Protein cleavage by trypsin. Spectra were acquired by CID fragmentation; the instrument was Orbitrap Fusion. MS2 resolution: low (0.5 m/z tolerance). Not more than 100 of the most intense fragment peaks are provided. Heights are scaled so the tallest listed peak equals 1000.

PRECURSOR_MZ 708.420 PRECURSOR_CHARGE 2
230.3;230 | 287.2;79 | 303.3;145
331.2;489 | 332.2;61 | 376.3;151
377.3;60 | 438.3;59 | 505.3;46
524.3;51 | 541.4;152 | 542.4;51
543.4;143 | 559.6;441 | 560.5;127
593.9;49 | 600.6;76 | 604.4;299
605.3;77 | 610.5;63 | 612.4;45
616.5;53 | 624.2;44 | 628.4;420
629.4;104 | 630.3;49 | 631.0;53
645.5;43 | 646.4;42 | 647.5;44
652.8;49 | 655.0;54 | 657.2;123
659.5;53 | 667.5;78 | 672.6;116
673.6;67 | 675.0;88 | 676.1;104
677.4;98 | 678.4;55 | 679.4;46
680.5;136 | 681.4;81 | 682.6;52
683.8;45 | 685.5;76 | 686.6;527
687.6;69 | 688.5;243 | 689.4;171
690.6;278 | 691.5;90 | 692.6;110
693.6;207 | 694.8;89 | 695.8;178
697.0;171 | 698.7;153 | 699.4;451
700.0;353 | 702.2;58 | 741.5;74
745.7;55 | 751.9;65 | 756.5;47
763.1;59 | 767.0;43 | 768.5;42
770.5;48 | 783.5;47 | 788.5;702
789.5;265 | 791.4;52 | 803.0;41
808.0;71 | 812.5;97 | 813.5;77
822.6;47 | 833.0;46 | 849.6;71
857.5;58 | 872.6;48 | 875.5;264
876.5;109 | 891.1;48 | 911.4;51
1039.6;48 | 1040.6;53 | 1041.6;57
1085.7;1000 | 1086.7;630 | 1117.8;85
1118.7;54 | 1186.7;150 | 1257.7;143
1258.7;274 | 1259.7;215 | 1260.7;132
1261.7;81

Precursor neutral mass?
It comes to 1414.825 Da, via (m/z − 1.00728) × 2.

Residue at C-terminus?
That is lysine (K).

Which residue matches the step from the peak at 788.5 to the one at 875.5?
The observed gap, 87.0, agrees with the residue mass of serine (S), 87.0.

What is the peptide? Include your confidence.
[TMT6plex]-TPLSPSPMK[TMT6plex] (high, 99%)

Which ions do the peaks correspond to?
376.3: y1+ +K[TMT6plex]
604.4: y3+ +PM
788.5: y5+ +PS
875.5: y6+ +S
438.3: y6++
1085.7: y8+ +PL
543.4: y8++
331.2: b1+ +[TMT6plex]-T
541.4: b3+ +PL
628.4: b4+ +S
812.5: b6+ +PS
1040.6: b8+ +PM
770.5: y5-H2O+
857.5: y6-H2O+
303.3: a1+
699.4: precursor-H2O++
542.4: b3+ isotope
605.3: y3+ isotope
629.4: b4+ isotope
789.5: y5+ isotope
876.5: y6+ isotope
1086.7: y8+ isotope

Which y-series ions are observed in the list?
y1, y3, y5, y6 and y8.